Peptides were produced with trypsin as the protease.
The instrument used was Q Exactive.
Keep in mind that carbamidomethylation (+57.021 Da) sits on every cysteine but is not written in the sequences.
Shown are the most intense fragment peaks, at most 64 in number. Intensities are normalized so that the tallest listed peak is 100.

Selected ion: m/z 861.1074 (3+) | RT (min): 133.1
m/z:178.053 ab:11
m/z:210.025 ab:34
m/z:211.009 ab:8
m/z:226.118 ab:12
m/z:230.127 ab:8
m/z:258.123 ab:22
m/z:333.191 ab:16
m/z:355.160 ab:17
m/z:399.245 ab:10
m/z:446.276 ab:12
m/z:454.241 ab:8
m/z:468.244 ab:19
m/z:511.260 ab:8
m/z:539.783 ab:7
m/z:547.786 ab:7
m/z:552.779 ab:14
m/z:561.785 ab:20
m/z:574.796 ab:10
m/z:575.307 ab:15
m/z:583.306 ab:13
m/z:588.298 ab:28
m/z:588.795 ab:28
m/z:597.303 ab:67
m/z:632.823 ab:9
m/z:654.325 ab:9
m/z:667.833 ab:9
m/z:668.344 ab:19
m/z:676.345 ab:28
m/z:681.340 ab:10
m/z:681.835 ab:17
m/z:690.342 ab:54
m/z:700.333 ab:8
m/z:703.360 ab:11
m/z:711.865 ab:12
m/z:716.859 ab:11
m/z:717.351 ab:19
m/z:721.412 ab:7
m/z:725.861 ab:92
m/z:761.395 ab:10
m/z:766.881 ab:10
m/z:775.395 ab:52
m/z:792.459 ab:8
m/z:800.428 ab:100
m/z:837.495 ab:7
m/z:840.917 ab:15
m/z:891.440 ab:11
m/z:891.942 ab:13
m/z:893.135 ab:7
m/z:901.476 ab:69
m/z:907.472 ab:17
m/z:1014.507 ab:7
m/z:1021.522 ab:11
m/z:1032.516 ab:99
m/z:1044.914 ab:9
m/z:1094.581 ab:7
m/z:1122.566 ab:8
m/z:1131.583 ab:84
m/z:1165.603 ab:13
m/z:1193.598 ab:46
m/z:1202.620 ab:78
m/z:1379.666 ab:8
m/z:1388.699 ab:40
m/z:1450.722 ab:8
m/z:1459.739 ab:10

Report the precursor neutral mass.
The expression (m/z − 1.00728) × 3 evaluates to 2580.300 Da.

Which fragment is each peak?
{"226.118": "b2-NH3", "230.127": "internal-AW-CO", "258.123": "internal-AW", "333.191": "y2", "355.160": "internal-PQE", "399.245": "b3", "446.276": "y3", "454.241": "b9^2", "468.244": "internal-PQEL", "511.260": "b10^2", "552.779": "b11-H2O^2", "561.785": "b11^2", "588.298": "b12-H2O^2", "588.795": "b12-NH3^2", "597.303": "b12^2", "654.325": "internal-PQELW", "681.340": "b13-H2O^2", "681.835": "b13-NH3^2", "690.342": "b13^2", "716.859": "b14-H2O^2", "717.351": "b14-NH3^2", "721.412": "b7", "725.861": "b14^2", "766.881": "b15-NH3^2", "775.395": "b15^2", "800.428": "y6", "840.917": "b16^2", "891.440": "b17^2", "891.942": "b17^2 isotope", "901.476": "y7", "907.472": "b9", "1014.507": "y8-H2O", "1021.522": "b10", "1032.516": "y8", "1122.566": "b11", "1131.583": "y9", "1165.603": "a12", "1193.598": "b12", "1202.620": "y10", "1379.666": "b13", "1388.699": "y11", "1450.722": "b14", "1459.739": "y12"}

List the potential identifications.
KNRPPGAADNTAWAVMTPQELWK - 0.99